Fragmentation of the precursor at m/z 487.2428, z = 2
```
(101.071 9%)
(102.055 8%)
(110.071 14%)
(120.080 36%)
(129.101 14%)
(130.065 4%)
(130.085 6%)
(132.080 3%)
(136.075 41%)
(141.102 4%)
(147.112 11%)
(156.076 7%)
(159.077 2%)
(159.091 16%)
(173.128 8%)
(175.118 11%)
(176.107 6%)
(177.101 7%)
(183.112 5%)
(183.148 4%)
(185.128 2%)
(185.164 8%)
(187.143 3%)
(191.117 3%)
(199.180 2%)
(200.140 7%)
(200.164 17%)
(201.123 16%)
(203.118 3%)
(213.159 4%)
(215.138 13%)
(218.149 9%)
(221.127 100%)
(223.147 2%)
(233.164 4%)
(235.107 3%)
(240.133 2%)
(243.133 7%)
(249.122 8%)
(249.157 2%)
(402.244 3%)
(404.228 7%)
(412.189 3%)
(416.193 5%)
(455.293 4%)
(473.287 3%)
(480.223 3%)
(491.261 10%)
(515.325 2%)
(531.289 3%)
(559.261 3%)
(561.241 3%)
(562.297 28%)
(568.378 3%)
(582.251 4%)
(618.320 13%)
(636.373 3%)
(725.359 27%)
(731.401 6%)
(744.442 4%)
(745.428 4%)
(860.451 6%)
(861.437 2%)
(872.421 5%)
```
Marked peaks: 101.07 is imm. Q, 120.08 is imm. F, 136.08 is imm. Y, 159.08 is internal GT, 175.12 is y1, 221.13 is a2, 249.12 is b2, 404.23 is y3, 412.19 is b3, 562.30 is y5, 725.36 is y6
Ranking: {"FTYGTQTR": 0.80, "something else": 0.20}

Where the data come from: Taxon: Homo sapiens. For digestion, trypsin was used. The data come from Q Exactive. These are deconvoluted peaks, so an ion of higher charge, the precursor included, can appear at its 1+ m/z.